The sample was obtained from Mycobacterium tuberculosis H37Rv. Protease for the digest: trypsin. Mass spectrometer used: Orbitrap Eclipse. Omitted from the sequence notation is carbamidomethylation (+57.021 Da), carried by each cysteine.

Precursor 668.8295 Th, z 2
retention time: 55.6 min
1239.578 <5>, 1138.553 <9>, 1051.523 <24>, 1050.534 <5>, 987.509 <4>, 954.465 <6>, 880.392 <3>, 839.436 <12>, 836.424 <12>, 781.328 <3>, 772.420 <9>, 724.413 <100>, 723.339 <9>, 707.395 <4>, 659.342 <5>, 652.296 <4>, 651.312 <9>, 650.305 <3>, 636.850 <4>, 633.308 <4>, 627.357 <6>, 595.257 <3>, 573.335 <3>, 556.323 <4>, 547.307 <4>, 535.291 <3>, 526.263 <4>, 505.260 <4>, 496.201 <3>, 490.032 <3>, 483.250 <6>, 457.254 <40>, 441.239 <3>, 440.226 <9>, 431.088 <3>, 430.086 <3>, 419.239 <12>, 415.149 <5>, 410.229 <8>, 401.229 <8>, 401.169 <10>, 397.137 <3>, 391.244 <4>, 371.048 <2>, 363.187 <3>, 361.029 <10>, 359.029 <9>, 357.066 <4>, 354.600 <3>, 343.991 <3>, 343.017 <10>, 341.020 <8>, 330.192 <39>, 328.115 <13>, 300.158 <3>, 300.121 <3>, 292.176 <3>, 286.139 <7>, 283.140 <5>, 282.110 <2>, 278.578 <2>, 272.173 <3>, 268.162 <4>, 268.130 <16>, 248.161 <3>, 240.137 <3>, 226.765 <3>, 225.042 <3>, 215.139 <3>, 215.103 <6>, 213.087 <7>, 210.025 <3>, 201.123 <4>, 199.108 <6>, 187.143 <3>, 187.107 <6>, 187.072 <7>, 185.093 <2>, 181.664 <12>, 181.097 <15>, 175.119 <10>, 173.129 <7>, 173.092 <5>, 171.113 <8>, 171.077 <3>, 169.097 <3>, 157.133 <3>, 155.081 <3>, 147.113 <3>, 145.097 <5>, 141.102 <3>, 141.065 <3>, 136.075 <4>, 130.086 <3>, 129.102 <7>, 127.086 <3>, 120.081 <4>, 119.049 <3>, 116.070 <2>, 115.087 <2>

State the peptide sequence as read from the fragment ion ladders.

Taking the precursor at m/z 668.8295 with its charge of 2+, we get a neutral mass of 1335.644 Da.

y ions read from the C-terminal end; the starting point is water plus a proton (19.018):
y1 175.119: +156.101 = R
y ion 457.254: +282.135 = unidentified residues
y ion 556.323: +99.069 = V
y ion 627.357: +71.034 = A
y ion 724.413: +97.056 = P
y ion 839.436: +115.023 = D
y ion 954.465: +115.029 = D
y ion 1051.523: +97.058 = P
y ion 1138.553: +87.030 = S
From the last y ion to the intact peptide (MH+): 198.10 = a gap that may be P + T (this step gives no order)

b series, read from the N-terminus, beginning at a proton (1.007):
b2 199.108: +198.101 = a gap that may be P + T (this step gives no order)
b3 286.139: +87.031 = S
b ion 781.328: +495.189 = unidentified residues
b ion 880.392: +99.064 = V

What the steps support is (198.101 Da)SPDDPAV(282.135 Da)R; they leave the rest open.

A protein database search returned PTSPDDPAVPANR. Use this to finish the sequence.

- PT: calculated 198.100, observed 198.101
- PAN: calculated 282.133, observed 282.135
The whole peptide comes to 1335.642 Da, against 1335.644 measured.

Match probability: 99%
Fragment annotation:
m/z 724.41: y7+
m/z 457.25: y4+
m/z 1051.52: y10+
m/z 268.13: b3-H2O+
m/z 181.10: b2-H2O+
m/z 328.12: int. PDD
m/z 839.44: y8+
m/z 175.12: y1+
m/z 401.17: int. TSPD
m/z 440.23: y4-NH3+
m/z 1138.55: y11+
m/z 171.11: a2+
m/z 286.14: b3+
m/z 213.09: int. PD
m/z 627.36: y6+
m/z 199.11: b2+
m/z 954.47: y9+
m/z 1239.58: y12+
m/z 415.15: int. SPDD
m/z 283.14: int. PAN
m/z 556.32: y5+
m/z 526.26: y10++
m/z 707.40: y7-NH3+
m/z 880.39: b9+
m/z 141.10: int. PA-CO
m/z 781.33: b8+
m/z 496.20: int. PDDPA
m/z 300.12: int. SPD
m/z 169.10: int. PA
m/z 282.11: int. SPD-H2O
m/z 185.09: int. SP